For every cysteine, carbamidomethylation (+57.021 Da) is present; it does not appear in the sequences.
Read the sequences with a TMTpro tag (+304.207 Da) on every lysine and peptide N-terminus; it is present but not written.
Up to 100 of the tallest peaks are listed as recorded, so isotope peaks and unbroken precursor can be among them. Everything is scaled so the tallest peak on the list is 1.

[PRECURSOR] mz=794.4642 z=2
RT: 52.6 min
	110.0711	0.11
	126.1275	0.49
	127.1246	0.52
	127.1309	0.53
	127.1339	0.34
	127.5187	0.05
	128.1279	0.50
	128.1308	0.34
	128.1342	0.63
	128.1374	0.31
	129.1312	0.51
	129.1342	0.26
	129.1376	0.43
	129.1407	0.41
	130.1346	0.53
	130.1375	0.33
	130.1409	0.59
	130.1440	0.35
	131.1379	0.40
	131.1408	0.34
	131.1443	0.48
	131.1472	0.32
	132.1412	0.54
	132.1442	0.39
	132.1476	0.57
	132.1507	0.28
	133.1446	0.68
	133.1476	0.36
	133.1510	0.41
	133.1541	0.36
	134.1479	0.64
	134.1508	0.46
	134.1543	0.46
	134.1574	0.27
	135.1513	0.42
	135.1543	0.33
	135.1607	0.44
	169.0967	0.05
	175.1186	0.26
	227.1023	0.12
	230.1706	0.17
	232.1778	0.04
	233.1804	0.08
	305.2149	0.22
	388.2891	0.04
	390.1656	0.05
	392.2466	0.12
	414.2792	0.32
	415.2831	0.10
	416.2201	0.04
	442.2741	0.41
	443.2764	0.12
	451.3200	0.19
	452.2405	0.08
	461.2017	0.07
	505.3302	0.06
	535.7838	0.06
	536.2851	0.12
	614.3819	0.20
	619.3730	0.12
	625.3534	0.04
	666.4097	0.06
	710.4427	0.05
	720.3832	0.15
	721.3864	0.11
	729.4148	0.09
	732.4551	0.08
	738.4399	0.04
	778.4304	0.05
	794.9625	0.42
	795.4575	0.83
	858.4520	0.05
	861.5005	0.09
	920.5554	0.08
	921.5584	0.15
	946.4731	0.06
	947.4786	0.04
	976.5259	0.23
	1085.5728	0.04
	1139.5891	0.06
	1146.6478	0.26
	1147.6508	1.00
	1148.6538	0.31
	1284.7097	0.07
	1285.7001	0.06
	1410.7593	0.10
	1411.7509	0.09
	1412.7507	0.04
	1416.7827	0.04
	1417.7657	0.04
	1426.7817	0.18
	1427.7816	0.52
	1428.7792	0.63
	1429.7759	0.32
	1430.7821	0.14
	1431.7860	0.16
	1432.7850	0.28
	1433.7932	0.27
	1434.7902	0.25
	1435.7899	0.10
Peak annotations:
m/z 175.1186: y1 +R
m/z 920.5554: y8
m/z 1146.6478: y10 +PE
m/z 442.2741: b1 +H
m/z 535.7838: b7-H2O++
m/z 414.2792: a1
m/z 110.0711: imm H
m/z 305.2149: tag ion
m/z 126.1275: reporter ion
m/z 127.1246: reporter ion
m/z 127.1309: reporter ion
m/z 127.1339: reporter ion
m/z 128.1279: reporter ion
m/z 128.1308: reporter ion
m/z 128.1342: reporter ion
m/z 128.1374: reporter ion
m/z 129.1312: reporter ion
m/z 129.1342: reporter ion
m/z 129.1376: reporter ion
m/z 129.1407: reporter ion
m/z 130.1346: reporter ion
m/z 130.1375: reporter ion
m/z 130.1409: reporter ion
m/z 130.1440: reporter ion
m/z 131.1379: reporter ion
m/z 131.1408: reporter ion
m/z 131.1443: reporter ion
m/z 131.1472: reporter ion
m/z 132.1412: reporter ion
m/z 132.1442: reporter ion
m/z 132.1476: reporter ion
m/z 132.1507: reporter ion
m/z 133.1446: reporter ion
m/z 133.1476: reporter ion
m/z 133.1510: reporter ion
m/z 133.1541: reporter ion
m/z 134.1479: reporter ion
m/z 134.1508: reporter ion
m/z 134.1543: reporter ion
m/z 134.1574: reporter ion
m/z 135.1513: reporter ion
m/z 135.1543: reporter ion
m/z 135.1607: reporter ion
m/z 415.2831: a1 isotope
m/z 443.2764: b1 isotope
Possible sequences:
  HPEYAVSVLLR (99%)
Mods: only the fixed ones | Formula: C67[13C]7H119N17[15N]2O19 | Calculated mass: 1586.9105 Da | Precursor error: +2.1 ppm | Protein match: Albumin (ALB, P02769) | Species: Bos taurus
Likely also present: SLNLEDYK, 2+, precursor 795.46. Ions: y1 451.3200, b2 505.3302, y2 614.3819, b3 619.3730, b4 732.4551, y4 858.4520, b5 861.5005, b6 976.5259, y6 1085.5728, b7 1139.5891

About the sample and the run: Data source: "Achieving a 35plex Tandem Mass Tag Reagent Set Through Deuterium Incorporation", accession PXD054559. Derived from Homo sapiens. Sample conditions: material: cells. The proteins were cleaved with trypsin. The fragments were produced by HCD.